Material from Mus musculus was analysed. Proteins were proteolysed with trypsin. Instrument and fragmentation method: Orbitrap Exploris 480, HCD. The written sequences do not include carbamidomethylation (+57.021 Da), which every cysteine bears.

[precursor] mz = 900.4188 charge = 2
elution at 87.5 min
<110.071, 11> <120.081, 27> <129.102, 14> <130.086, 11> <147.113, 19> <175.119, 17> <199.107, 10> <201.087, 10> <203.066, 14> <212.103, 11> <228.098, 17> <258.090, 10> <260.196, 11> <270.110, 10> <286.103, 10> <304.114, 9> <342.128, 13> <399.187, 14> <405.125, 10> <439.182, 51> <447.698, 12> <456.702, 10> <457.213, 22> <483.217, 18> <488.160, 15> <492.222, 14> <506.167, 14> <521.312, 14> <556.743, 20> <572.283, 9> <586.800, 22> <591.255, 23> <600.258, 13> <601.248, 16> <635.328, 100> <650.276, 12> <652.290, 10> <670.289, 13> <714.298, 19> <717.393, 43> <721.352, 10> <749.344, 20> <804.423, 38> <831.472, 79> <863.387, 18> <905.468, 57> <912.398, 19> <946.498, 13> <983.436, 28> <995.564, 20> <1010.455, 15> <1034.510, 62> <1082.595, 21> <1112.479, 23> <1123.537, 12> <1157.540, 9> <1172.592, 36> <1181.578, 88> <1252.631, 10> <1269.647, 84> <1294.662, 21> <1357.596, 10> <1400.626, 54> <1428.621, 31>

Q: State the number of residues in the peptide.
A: A total of 17 residues.

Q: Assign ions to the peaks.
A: y1 +R (175.119), y7 (717.393), y8 +S (804.423), y9 +T (905.468), y10 +E (1034.510), y11 +F (1181.578), y12 +L (1294.662), b2 +SD (203.066), b4 +SD (405.125), b5-H2O (488.160), b6-H2O (601.248), int. SDT-H2O (286.103), int. SDT (304.114), Imm-F (120.081)

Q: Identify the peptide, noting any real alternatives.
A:
1. SDSDTLFETSPSSVATR, secure, 99%
Probable second peptide in the scan: AGDGRPCPTAESASAPPEDPNVNFLK, charge 3, m/z 899.75; its peaks: y1 (147.113), y2 (260.196), b5 (457.213), b7 (714.298), y7 (831.472), b9 (912.398), y8 (946.498), b10 (983.436), b11 (1112.479), y10 (1172.592), y11 (1269.647), b15 (1428.621)